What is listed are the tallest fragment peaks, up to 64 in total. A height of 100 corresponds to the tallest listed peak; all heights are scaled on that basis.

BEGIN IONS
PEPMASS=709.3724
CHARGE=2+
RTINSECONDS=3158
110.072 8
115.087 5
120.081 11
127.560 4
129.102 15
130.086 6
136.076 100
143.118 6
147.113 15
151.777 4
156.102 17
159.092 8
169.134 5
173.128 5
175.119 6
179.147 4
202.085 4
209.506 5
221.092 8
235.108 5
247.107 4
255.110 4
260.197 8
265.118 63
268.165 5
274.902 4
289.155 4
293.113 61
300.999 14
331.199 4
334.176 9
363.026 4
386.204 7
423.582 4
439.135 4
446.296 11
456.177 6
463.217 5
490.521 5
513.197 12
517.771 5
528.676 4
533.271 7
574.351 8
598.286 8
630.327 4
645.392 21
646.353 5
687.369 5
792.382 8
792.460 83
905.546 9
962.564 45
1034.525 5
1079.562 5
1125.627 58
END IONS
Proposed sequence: YEYGIFAQK(+58.01)IK, moderate, 75%; or anything else, very low, 25%
Precursor neutral mass: 1416.730 Da
Fragment matches:
m/z 120.081: Imm-F
m/z 129.102: y1-H2O
m/z 130.086: y1-NH3
m/z 136.076: Imm-Y
m/z 147.113: y1
m/z 221.092: internal YG
m/z 260.197: y2
m/z 265.118: a2
m/z 293.113: b2
m/z 334.176: internal YGI
m/z 386.204: internal AQK(+58.01)
m/z 446.296: y3
m/z 456.177: b3
m/z 463.217: internal EYGI
m/z 513.197: b4
m/z 533.271: internal FAQK(+58.01)
m/z 574.351: y4
m/z 645.392: y5
m/z 792.460: y6
m/z 905.546: y7
m/z 962.564: y8
m/z 1125.627: y9

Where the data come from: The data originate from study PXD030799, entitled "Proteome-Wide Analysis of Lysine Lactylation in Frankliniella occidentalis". The sample originates from Frankliniella sp. BIOUG14947-G11. Survey of lysine lactylation across the proteome of the western flower thrips, a vector of plant viruses. Whole thrips proteins were digested and lactylated peptides were enriched with an anti-lactyllysine antibody; there are no experimental groups. The sample: material: whole insect; extract: anti-lactyllysine immunoaffinity enrichment. Enzymatic digestion was performed using trypsin. Fragmentation by HCD; spectra measured on Q Exactive HF.